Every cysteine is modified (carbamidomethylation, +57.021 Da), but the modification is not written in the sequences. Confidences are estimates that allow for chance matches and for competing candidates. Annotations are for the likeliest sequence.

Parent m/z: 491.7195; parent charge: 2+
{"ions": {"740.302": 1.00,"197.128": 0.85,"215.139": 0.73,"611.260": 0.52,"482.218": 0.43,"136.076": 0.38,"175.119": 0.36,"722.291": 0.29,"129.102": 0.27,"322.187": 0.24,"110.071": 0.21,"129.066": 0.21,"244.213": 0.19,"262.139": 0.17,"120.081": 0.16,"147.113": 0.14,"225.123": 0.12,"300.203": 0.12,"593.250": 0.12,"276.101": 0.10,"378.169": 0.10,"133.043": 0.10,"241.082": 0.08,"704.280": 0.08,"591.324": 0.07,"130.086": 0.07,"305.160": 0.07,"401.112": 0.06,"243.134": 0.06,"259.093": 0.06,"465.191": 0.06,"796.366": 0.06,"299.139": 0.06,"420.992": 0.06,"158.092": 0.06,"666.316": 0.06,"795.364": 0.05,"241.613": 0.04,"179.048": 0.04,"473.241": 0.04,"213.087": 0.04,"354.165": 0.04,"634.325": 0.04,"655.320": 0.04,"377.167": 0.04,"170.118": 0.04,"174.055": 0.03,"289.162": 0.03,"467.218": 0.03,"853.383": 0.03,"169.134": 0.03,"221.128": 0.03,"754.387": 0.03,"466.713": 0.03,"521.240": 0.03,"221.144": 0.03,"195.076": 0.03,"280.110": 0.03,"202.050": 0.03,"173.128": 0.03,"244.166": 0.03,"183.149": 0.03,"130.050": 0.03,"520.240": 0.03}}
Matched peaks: 175.12 is y(1) +R, 322.19 is y(2) +F, 482.22 is y(3) +C, 611.26 is y(4) +E, 740.30 is y(5) +E, 853.38 is y(6) +I, 243.13 is b(2) +EI, 158.09 is y(1)-NH3, 305.16 is y(2)-NH3, 465.19 is y(3)-NH3, 593.25 is y(4)-H2O, 722.29 is y(5)-H2O, 225.12 is b(2)-H2O, 354.17 is b(3)-H2O, 215.14 is a(2), 241.08 is int(EE-H2O), 259.09 is int(EE), 120.08 is immonium F, 133.04 is immonium C(cam)
Proposed sequence: EIEECFR 99%
Elemental formula: C41H63N11O15S; Monoisotopic mass: 981.4226 Da; Mass error: +1.9 ppm; Intensity explained: 52%; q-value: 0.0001; Observed mass: 981.424 Da; Order not fixed by the main ion series: none

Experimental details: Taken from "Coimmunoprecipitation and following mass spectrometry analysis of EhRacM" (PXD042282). The analysed material came from Entamoeba histolytica HM-1:IMSS. Sample details: strain: HM-1:IMSS; material: trophozoites; genotype: empty vector (pEhEx-HA mock); treatment: DSP crosslinking; medium: BIS medium; extract: anti-HA co-immunoprecipitation eluate. The protein sample was treated with trypsin for digestion. Note that the instrument was Orbitrap Fusion Lumos.